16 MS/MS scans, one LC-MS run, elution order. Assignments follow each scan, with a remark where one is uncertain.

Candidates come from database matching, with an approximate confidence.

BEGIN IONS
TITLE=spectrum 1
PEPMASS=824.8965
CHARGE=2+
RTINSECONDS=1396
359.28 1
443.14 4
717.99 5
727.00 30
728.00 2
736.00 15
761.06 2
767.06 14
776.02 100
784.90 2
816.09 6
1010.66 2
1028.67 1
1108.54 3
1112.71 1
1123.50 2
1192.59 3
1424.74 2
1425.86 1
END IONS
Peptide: [TMT6plex]-GSS[Phospho]PK[TMT6plex]QS[Phospho]PSR
Posterior probability: 70%
Not ruled out: [TMT6plex]-GS[Phospho]SPK[TMT6plex]QS[Phospho]PSR, probability 10%; [TMT6plex]-GSS[Phospho]PK[TMT6plex]QSPS[Phospho]R, probability 5%
Positional isomers that this scan does not fully resolve.
Source protein: Catenin delta-2 (Ctnnd2, O35927)
Species: Mus musculus
What each peak is (first sequence): 776.02 prec-H3PO4²⁺ | 816.09 prec-H2O²⁺ | 443.14 b3-H3PO4 | 1108.54 y7 | 1192.59 b7-H3PO4 | 1123.50 b6 | 1010.66 y7-H3PO4 | 359.28 y3

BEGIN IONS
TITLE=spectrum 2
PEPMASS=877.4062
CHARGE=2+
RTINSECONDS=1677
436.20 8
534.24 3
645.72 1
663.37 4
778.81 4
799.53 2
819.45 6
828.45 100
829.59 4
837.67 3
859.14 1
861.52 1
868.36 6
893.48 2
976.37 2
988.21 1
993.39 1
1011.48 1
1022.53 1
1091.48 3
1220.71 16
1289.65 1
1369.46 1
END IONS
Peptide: [TMT6plex]-HS[Phospho]PTEDDESAK[TMT6plex]
Posterior probability: 99%
Elemental formula: C64[13C]8H115N16[15N]2O30P
Monoisotopic mass: 1752.7973 Da
Mass error: +0.3 ppm
Source protein: Microtubule-associated protein 1B (Map1b, P14873)
Species: Mus musculus
Residues the ladder does not order: H1-S2, P3-E5, E8-K11
What each peak is: 828.45 prec-H3PO4²⁺ | 1220.71 y9 | 436.20 b2-H3PO4 | 868.36 prec-H2O²⁺ | 663.37 y4 | 1091.48 b7 | 893.48 y6 | 976.37 b6 | 993.39 b7-H3PO4 | 1289.65 y10-H3PO4

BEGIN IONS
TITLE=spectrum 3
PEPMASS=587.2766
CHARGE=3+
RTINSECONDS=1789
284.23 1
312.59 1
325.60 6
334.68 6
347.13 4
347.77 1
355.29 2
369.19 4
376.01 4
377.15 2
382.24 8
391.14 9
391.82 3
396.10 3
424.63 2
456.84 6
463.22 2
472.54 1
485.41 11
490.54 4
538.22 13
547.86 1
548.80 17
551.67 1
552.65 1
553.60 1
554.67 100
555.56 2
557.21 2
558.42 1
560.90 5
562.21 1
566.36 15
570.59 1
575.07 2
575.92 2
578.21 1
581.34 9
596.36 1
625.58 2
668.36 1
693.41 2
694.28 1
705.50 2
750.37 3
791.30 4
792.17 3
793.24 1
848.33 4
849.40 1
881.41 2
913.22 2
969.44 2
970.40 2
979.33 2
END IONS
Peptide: [TMT6plex]-AEHTLMGPGGS[Phospho]THR
Posterior probability: 70%
Not ruled out: [TMT6plex]-AEHTLMGPGGST[Phospho]HR, probability 25%
Positional isomers that this scan does not fully resolve.
Source protein: ARF GTPase-activating protein GIT1 (Git1, Q68FF6)
Species: Mus musculus
What each peak is (first sequence): 554.67 prec-H3PO4³⁺ | 538.22 y10-NH3²⁺ or y10-H2O²⁺ | 485.41 b7²⁺ | 391.14 b5²⁺ | 581.34 prec-H2O³⁺ | 382.24 b5-H2O²⁺ | 456.84 b6²⁺ | 334.68 b4²⁺ | 791.30 y7 | 848.33 y8 | 490.54 y9²⁺ | 376.01 y8-H3PO4²⁺ | 347.13 y7-H3PO4²⁺ | 750.37 y8-H3PO4 | 792.17 y7+i | 881.41 y9-H3PO4 | 693.41 y7-H3PO4 | 979.33 y9 | 424.63 y8²⁺ | 849.40 y8+i

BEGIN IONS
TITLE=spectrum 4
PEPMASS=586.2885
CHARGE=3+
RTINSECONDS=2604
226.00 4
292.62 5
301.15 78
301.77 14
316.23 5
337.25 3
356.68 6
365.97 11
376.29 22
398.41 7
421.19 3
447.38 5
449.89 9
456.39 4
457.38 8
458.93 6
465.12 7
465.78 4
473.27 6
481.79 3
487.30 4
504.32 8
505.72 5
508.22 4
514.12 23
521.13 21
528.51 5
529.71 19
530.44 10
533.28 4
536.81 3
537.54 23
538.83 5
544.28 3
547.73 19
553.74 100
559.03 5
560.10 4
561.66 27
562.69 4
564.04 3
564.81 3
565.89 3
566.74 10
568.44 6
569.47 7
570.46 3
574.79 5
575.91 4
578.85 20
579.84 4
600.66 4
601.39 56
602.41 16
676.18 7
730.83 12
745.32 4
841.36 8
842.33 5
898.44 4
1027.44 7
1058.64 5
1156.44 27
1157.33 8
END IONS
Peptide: [TMT6plex]-STS[Phospho]QQGEEPQK[TMT6plex]
Posterior probability: 40%
Not ruled out: [TMT6plex]-S[Phospho]TSQQGEEPQK[TMT6plex], probability 30%; [TMT6plex]-ST[Phospho]SQQGEEPQK[TMT6plex], probability 25%
Positional isomers that this scan does not fully resolve.
Source protein: Synapsin-3 (Syn3, Q8JZP2)
Species: Mus musculus
What each peak is (first sequence): 553.74 prec-H3PO4³⁺ | 301.15 y3²⁺ | 601.39 y3 | 1156.44 b8 | 514.12 b7²⁺ or y7-H2O²⁺ | 376.29 y1 | 578.85 b8²⁺ | 529.71 b8-H3PO4²⁺ | 602.41 y3+i | 365.97 y4²⁺ | 449.89 b6²⁺ or y6-H2O²⁺ | 841.36 b5 | 1157.33 b8+i | 504.32 y2 | 1027.44 b7 | 458.93 y6²⁺ | 842.33 b5+i

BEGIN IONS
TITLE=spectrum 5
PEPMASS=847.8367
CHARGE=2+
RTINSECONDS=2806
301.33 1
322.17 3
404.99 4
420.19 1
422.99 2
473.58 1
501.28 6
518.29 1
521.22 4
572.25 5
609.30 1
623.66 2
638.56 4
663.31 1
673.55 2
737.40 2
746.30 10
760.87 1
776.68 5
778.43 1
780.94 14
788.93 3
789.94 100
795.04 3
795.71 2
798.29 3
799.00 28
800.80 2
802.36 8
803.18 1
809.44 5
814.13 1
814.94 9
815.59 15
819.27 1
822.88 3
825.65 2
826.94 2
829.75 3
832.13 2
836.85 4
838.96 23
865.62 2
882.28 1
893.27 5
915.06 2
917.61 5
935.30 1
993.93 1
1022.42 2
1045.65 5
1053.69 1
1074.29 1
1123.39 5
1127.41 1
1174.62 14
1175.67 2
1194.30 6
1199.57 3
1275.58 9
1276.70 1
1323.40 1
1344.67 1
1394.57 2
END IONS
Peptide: [TMT6plex]-AAEATEDQETS[Phospho]M[Oxidation]S
Posterior probability: 65%
Not ruled out: [TMT6plex]-AAEATEDQETSM[Oxidation]S[Phospho], probability 30%
Positional isomers that this scan does not fully resolve.
Source protein: Caytaxin (Atcay, Q8BHE3)
Species: Mus musculus
What each peak is (first sequence): 799.00 prec-H3PO4²⁺ | 838.96 prec-H2O²⁺ | 1174.62 b9 | 1275.58 b10 | 802.36 b6 | 501.28 b3 | 1194.30 y10 | 893.27 y7 | 1123.39 y9 | 917.61 b7 | 1045.65 b8 | 572.25 b4 | 521.22 y4 | 322.17 y3-H3PO4 | 673.55 b5 | 1394.57 y12 | 1175.67 b9+i | 1344.67 b11-H3PO4 | 803.18 b6+i | 1276.70 b10+i

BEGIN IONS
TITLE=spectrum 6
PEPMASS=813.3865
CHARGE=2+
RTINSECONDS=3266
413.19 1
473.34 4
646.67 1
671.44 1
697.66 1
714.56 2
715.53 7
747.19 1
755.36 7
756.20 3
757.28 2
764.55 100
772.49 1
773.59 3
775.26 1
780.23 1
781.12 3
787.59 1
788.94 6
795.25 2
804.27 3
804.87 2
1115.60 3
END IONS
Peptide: [TMT6plex]-GGS[Phospho]SASLHNSLMR
Posterior probability: 80%
Not ruled out: anything else, probability 20%
What each peak is: 764.55 prec-H3PO4²⁺ | 1115.60 y10 | 804.27 prec-H2O²⁺ | 413.19 b3-H3PO4

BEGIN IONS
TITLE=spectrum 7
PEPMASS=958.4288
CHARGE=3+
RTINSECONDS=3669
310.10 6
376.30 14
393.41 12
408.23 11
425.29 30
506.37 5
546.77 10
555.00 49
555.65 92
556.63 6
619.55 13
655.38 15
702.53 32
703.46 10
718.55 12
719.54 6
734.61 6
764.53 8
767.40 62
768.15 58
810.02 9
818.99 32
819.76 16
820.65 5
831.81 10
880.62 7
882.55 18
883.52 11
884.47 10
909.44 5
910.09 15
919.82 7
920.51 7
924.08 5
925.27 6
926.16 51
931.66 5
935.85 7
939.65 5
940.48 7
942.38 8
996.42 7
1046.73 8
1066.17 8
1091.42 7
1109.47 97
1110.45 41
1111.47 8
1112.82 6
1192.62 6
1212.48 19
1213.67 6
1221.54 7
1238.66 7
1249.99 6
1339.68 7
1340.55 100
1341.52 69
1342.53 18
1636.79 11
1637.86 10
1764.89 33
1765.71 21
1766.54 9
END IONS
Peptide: [TMT6plex]-SEM[Oxidation]C[Carbamidomethyl]ENSEQPQAQPET[Phospho]PTQK[TMT6plex]
Posterior probability: 98%
Elemental formula: C108[13C]8H188N29[15N]2O47PS2
Monoisotopic mass: 2872.2662 Da
Mass error: -0.6 ppm
Source protein: Reticulon-3 (Rtn3, Q9ES97)
Species: Mus musculus
Residues the ladder does not order: S1-E5, S7-E8, P10-A12, P17-Q19
What each peak is: 1340.55 b9 | 1109.47 y7 | 555.65 y7²⁺ | 1341.52 b9+i | 767.40 y11²⁺ | 926.16 prec-H3PO4³⁺ | 1110.45 y7+i | 1764.89 b13 | 702.53 y4 | 818.99 b12²⁺ | 1765.71 b13+i | 1212.48 b8 | 882.55 b5 | 376.30 y1 | 619.55 y8²⁺ | 718.55 y11-H3PO4²⁺ | 393.41 y5-H3PO4²⁺ | 883.52 y5 | 1636.79 b12 | 703.46 y4+i | 1637.86 b12+i | 831.81 y12²⁺ | 810.02 b12-H2O²⁺ | 1213.67 b8+i | 939.65 y14²⁺ | 506.37 y7-H3PO4²⁺ | 931.66 b14²⁺

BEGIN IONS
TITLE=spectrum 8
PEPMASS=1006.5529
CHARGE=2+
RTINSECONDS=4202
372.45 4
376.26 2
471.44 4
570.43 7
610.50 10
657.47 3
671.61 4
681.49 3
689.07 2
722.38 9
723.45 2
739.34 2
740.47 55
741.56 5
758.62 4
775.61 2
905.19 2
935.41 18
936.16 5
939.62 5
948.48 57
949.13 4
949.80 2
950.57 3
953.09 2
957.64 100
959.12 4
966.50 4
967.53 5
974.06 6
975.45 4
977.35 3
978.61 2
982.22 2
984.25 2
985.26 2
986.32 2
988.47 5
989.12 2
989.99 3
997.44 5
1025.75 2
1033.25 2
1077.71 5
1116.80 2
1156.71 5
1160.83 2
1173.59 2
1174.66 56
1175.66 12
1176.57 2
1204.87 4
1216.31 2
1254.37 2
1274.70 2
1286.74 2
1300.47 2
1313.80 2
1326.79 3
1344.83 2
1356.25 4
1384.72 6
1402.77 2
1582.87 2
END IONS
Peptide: [TMT6plex]-AAVVTS[Phospho]PPPTTAPHK[TMT6plex]
Posterior probability: 98%
Elemental formula: C82[13C]8H149N20[15N]2O27P
Monoisotopic mass: 2011.0909 Da
Mass error: +0.2 ppm
Source protein: Alpha-adducin (Add1, Q9QYC0)
Species: Mus musculus
Residues the ladder does not order: A1-A2, T5-S6, P8-T11, P13-H14
What each peak is: 957.64 prec-H3PO4²⁺ | 1174.66 y9 | 740.47 b6-H3PO4 | 935.41 b7 | 1175.66 y9+i | 610.50 y3 | 570.43 b4 | 1384.72 b12-H2O | 741.56 b6-H3PO4+i | 1156.71 y9-H2O | 1077.71 y8 | 471.44 b3 | 372.45 b2 | 681.49 y4 | 376.26 y1 | 1313.80 b11-H2O | 1402.77 b12 | 1344.83 y11-H3PO4

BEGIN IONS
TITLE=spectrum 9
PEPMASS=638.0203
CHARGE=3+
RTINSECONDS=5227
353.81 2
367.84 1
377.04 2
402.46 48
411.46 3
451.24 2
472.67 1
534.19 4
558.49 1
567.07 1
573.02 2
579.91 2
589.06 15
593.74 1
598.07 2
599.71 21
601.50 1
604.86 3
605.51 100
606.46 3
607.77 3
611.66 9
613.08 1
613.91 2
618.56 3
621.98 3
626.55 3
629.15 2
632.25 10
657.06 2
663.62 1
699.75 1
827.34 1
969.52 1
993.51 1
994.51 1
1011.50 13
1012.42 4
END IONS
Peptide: [TMT6plex]-K[TMT6plex]FS[Phospho]PSQVPVQTR
Posterior probability: 95%
Elemental formula: C77[13C]8H141N20[15N]2O25P
Monoisotopic mass: 1911.0385 Da
Mass error: +0.3 ppm
Source protein: Calmodulin-regulated spectrin-associated protein 3 (Camsap3, Q80VC9)
Species: Mus musculus
Residues the ladder does not order: K1-S3, P4-R12
What each peak is: 605.51 prec-H3PO4³⁺ | 402.46 b3-H3PO4²⁺ | 1011.50 y9 | 632.25 prec-H2O³⁺ | 1012.42 y9+i

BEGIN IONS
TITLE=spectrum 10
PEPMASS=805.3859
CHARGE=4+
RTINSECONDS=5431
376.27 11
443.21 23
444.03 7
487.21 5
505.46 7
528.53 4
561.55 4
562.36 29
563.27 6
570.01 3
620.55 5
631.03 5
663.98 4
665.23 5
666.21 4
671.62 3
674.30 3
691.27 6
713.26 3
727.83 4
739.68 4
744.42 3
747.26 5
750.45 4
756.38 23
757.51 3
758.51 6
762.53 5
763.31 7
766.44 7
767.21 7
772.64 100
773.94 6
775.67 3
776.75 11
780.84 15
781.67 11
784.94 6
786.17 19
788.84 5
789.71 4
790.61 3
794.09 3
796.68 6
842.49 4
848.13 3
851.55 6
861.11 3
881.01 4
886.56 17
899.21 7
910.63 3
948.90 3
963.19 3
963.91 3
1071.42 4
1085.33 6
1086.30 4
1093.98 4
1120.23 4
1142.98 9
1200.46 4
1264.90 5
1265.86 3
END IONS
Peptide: [TMT6plex]-NLAK[TMT6plex]PGVTSTSDS[Phospho]EDEDDQEGEK[TMT6plex]
Posterior probability: 40%
Not ruled out: [TMT6plex]-NLAK[TMT6plex]PGVTSTS[Phospho]DSEDEDDQEGEK[TMT6plex], probability 35%; [TMT6plex]-NLAK[TMT6plex]PGVTST[Phospho]SDSEDEDDQEGEK[TMT6plex], probability 15%; [TMT6plex]-NLAK[TMT6plex]PGVTS[Phospho]TSDSEDEDDQEGEK[TMT6plex], probability 5%
Positional isomers that this scan does not fully resolve.
Source protein: PC4 and SFRS1-interacting protein (Psip1, Q99JF8)
Species: Mus musculus
What each peak is (first sequence): 562.36 y3 | 443.21 b4²⁺ | 786.17 y11-H2O²⁺ | 780.84 prec-H3PO4⁴⁺ | 376.27 y1 | 1142.98 b17²⁺ | 505.46 y2 | 691.27 y4 | 563.27 y3+i | 1093.98 b17-H3PO4²⁺

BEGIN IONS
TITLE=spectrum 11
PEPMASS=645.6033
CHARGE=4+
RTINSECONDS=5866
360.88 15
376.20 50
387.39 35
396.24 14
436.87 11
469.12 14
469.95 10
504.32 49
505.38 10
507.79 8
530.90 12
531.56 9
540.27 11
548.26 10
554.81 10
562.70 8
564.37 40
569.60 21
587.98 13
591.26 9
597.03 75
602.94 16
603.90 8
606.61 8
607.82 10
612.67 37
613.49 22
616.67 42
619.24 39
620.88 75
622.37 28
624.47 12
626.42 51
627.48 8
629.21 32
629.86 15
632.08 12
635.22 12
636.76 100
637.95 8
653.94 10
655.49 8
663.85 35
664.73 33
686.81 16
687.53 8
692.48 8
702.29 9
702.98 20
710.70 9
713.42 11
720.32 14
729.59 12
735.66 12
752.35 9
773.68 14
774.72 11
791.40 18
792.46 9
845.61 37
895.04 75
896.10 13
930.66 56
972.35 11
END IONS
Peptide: [TMT6plex]-ET[Phospho]PSIEK[TMT6plex]TPPAVATDQK[TMT6plex]
Posterior probability: 45%
Not ruled out: [TMT6plex]-ETPSIEK[TMT6plex]T[Phospho]PPAVATDQK[TMT6plex], probability 45%; [TMT6plex]-ETPS[Phospho]IEK[TMT6plex]TPPAVATDQK[TMT6plex], probability 10%
Positional isomers that this scan does not fully resolve.
Source protein: Protein piccolo (Pclo, Q9QYX7)
Species: Mus musculus
What each peak is (first sequence): 620.88 prec-H3PO4⁴⁺ | 895.04 b12²⁺ | 930.66 b13²⁺ | 376.20 y1 | 504.32 y2 | 619.24 y3 | 845.61 b11²⁺ | 663.85 b8-H3PO4²⁺ | 629.21 y10²⁺ | 791.40 y5 | 360.88 y4²⁺ | 720.32 y4 | 540.27 b2 | 505.38 y2+i | 792.46 y5+i

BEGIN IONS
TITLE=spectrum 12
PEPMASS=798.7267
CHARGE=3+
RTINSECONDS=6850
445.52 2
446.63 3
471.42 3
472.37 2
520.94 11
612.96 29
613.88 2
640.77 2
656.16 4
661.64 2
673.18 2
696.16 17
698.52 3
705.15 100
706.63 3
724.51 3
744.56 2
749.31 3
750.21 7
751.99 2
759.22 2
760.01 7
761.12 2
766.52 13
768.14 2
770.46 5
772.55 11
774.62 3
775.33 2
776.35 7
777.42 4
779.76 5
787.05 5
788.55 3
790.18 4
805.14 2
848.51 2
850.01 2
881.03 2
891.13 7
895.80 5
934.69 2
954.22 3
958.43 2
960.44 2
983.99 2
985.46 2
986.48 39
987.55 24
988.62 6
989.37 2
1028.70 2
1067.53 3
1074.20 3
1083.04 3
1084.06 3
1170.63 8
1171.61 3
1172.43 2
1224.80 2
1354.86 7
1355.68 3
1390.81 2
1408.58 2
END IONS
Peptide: [TMT6plex]-MGPSSSPIPSPSPS[Phospho]PTDSK[TMT6plex]
Posterior probability: 40%
Not ruled out: [TMT6plex]-MGPSSSPIPSPSPSPTDS[Phospho]K[TMT6plex], probability 40%; [TMT6plex]-MGPSSSPIPSPSPSPT[Phospho]DSK[TMT6plex], probability 10%; [TMT6plex]-MGPSSSPIPSPS[Phospho]PSPTDSK[TMT6plex], probability 10%
Positional isomers that this scan does not fully resolve.
Source protein: Protein kinase C gamma type (Prkcg, P63318)
Species: Mus musculus
What each peak is (first sequence): 705.15 y11²⁺ | 986.48 b8 | 612.96 y9²⁺ | 987.55 b8+i | 696.16 y11-H2O²⁺ or y11-NH3²⁺ | 766.52 prec-H3PO4³⁺ | 520.94 y7²⁺ | 1170.63 b10 | 1171.61 b10+i

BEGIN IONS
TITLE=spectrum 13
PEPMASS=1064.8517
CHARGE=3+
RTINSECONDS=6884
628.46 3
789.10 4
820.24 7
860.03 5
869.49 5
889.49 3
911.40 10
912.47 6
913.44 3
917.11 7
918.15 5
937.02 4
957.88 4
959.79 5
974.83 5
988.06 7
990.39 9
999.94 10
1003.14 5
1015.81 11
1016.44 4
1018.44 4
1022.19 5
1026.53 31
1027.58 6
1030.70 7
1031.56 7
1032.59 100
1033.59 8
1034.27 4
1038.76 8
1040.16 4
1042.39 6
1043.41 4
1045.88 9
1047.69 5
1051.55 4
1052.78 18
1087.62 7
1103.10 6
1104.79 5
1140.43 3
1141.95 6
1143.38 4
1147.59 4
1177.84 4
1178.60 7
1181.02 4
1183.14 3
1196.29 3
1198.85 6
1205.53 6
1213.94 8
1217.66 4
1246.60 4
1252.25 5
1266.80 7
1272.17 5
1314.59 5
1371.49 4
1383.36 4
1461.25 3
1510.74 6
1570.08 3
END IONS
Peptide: [TMT6plex]-K[TMT6plex]NVTESSSFS[Phospho]GGDNPHVLYSPEFR
Posterior probability: 25%
Not ruled out: [TMT6plex]-K[TMT6plex]NVTESS[Phospho]SFSGGDNPHVLYSPEFR, probability 20%; [TMT6plex]-K[TMT6plex]NVTESSS[Phospho]FSGGDNPHVLYSPEFR, probability 20%; [TMT6plex]-K[TMT6plex]NVTES[Phospho]SSFSGGDNPHVLYSPEFR, probability 15%; anything else, probability 20%
Positional isomers that this scan does not fully resolve.
What each peak is (first sequence): 1032.59 prec-H3PO4³⁺ | 911.40 y7 | 1038.76 y18²⁺ | 1030.70 b5 | 912.47 y7+i | 1147.59 y9 | 1246.60 y22²⁺

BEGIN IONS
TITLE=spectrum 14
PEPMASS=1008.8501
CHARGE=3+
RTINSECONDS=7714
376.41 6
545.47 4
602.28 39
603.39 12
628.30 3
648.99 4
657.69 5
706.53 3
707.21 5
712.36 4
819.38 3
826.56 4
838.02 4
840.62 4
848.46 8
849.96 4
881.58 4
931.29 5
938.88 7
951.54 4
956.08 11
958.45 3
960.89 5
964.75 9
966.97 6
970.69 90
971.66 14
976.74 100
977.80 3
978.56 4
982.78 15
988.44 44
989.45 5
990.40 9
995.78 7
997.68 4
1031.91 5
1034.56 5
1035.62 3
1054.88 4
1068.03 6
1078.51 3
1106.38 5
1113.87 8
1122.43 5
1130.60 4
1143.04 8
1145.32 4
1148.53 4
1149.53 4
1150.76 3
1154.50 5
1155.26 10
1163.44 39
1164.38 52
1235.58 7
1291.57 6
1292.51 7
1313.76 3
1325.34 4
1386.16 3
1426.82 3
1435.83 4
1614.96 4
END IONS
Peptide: [TMT6plex]-GEETAMWISGPGPAPSK[TMT6plex]ST[Phospho]PEK[TMT6plex]
Posterior probability: 75%
Not ruled out: [TMT6plex]-GEETAMWISGPGPAPSK[TMT6plex]S[Phospho]TPEK[TMT6plex], probability 15%; [TMT6plex]-GEETAMWISGPGPAPS[Phospho]K[TMT6plex]STPEK[TMT6plex], probability 5%
Positional isomers that this scan does not fully resolve.
What each peak is (first sequence): 602.28 y3 | 1163.44 b19-H3PO4²⁺ | 603.39 y3+i | 848.46 b6 | 1291.57 b10 | 376.41 y1 | 1034.56 b7 | 1325.34 b21²⁺ | 545.47 b3 | 1035.62 b7+i | 1313.76 y8-H3PO4 | 706.53 y8²⁺ | 628.30 b4-H2O

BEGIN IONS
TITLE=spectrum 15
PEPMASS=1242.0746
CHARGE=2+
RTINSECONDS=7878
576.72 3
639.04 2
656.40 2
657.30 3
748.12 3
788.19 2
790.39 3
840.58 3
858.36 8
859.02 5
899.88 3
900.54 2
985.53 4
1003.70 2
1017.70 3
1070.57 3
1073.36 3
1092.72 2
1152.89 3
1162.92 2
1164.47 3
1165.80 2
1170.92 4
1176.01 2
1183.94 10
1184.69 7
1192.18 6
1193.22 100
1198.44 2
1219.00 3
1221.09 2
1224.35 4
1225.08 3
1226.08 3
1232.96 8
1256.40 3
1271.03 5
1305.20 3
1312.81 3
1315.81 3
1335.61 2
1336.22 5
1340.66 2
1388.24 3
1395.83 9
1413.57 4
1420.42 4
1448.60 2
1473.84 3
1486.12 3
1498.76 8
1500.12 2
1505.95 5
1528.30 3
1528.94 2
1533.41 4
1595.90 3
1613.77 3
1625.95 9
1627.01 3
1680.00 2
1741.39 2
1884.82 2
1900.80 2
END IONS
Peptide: [TMT6plex]-RDSS[Phospho]DDWEIPDGQITVGQR
Posterior probability: 60%
Not ruled out: [TMT6plex]-RDS[Phospho]SDDWEIPDGQITVGQR, probability 40%
Positional isomers that this scan does not fully resolve.
Source protein: Serine/threonine-protein kinase B-raf (Braf, P28028)
Species: Mus musculus
What each peak is (first sequence): 1193.22 prec-H3PO4²⁺ | 1183.94 y11 | 1395.83 b9-H2O | 1625.95 b11 | 858.36 y8 | 1498.76 y13 | 1413.57 b9 | 985.53 b6 | 1070.57 y10 | 1627.01 b11+i | 840.58 y8-H2O | 1315.81 b9-H3PO4 | 1613.77 y14 | 1595.90 y14-H2O | 1312.81 y12 | 1073.36 b7-H3PO4 | 657.30 b4-H3PO4 | 656.40 y6-NH3 | 1884.82 y17-H3PO4 | 1165.80 y11-H2O

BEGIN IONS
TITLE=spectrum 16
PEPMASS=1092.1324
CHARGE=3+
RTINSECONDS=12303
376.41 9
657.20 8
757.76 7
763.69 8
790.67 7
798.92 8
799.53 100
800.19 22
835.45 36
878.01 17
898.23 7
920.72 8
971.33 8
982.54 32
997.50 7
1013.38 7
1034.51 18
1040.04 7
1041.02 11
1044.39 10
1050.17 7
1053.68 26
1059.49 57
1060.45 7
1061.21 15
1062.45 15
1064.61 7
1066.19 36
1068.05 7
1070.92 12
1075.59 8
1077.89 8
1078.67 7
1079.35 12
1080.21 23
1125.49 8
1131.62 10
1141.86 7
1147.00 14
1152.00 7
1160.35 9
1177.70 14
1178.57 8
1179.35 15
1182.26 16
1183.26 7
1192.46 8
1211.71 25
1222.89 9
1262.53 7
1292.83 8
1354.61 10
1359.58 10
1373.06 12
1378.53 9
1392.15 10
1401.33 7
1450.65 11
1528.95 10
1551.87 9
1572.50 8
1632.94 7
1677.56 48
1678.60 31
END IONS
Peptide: [Acetyl]-MEDSMDM[Oxidation]DMS[Phospho]PLRPQNYLFGC[Carbamidomethyl]ELK[TMT6plex]
Posterior probability: 50%
Not ruled out: [Acetyl]-MEDSM[Oxidation]DMDMS[Phospho]PLRPQNYLFGC[Carbamidomethyl]ELK[TMT6plex], probability 20%; [Acetyl]-M[Oxidation]EDSMDMDMS[Phospho]PLRPQNYLFGC[Carbamidomethyl]ELK[TMT6plex], probability 15%; anything else, probability 15%
Positional isomers that this scan does not fully resolve.
Source protein: Nucleophosmin (Npm1, Q61937)
Species: Mus musculus
What each peak is (first sequence): 799.53 y11²⁺ | 1059.49 prec-H3PO4³⁺ | 1677.56 b13 | 835.45 y5 | 1066.19 y15²⁺ | 982.54 y6 | 1678.60 b13+i | 1211.71 b19-H2O²⁺ | 1034.51 y23³⁺ | 1147.00 b18²⁺ | 1354.61 y9-H2O | 1131.62 y16²⁺ | 376.41 y1 | 920.72 y21-H3PO4³⁺ | 1401.33 b23-H3PO4²⁺ | 1262.53 y18²⁺ | 1013.38 b8 | 898.23 b7

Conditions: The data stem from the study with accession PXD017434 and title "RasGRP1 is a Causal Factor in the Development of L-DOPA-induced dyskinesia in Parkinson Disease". The biological source of the sample is Mus musculus. The sample: material: striatum; treatment: L-DOPA; extract: phosphopeptide enrichment (Fe-NTA). The sample was digested using trypsin. Tandem mass spectra were obtained on Orbitrap Fusion by means of CID fragmentation. Low-resolution MS/MS; allow 0.5 m/z on fragment masses.